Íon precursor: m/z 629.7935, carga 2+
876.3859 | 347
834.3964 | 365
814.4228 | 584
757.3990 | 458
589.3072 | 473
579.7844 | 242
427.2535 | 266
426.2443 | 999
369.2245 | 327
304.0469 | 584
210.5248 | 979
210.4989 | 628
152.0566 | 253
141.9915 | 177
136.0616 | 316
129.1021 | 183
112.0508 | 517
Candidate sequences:
1. ESGGNGPAYGPPR (prob. 0.90)
Modifications: none
Chemical formula: C53H79N17O19
Precursor error: -1.1 ppm
Intensity explained: 37%
From protein: Splicing factor SF2 (SF2, S8FCU4)
Location: 115-127
Taxon: Toxoplasma gondii
Precursor neutral mass: 1257.572 Da
Residues the ladder does not order: E1-N5, P7-A8, P11-R13
Marked peaks: y3 = 369.22 | y4 = 426.24 | y5 = 589.31 | y7 = 757.40 | y8 = 814.42

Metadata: The sample was taken from Toxoplasma gondii. Proteins were cut into peptides with trypsin. The mass spectrometer used for acquisition was Q Exactive HF.